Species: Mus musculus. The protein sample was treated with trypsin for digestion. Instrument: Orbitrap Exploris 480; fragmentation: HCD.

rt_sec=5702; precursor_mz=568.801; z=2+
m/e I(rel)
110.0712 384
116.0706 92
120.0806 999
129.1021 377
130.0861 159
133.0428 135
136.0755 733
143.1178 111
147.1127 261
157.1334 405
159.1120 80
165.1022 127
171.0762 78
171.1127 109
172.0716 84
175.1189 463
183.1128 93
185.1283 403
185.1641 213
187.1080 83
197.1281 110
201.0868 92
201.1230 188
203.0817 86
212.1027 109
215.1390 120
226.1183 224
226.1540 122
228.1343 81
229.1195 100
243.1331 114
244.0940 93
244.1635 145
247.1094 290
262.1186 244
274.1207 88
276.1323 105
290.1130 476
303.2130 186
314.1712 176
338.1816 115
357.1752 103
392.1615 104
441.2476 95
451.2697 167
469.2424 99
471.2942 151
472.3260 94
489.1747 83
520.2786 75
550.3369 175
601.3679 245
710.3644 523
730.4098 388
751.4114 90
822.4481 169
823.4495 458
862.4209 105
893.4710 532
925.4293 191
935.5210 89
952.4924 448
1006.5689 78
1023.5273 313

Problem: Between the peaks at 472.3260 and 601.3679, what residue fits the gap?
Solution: Gap: 129.0419 | Match: glutamate (E) | Residue mass: 129.0426

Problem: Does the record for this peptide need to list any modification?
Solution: No, none.

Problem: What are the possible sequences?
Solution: GSVYEELLAR
Confidence: 99%

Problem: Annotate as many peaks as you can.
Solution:
175.1189: y1 +R
472.3260: y4 +LLA
601.3679: y5 +E
730.4098: y6 +E
893.4710: y7 +Y
226.1183: b3-H2O
136.0755: immonium Y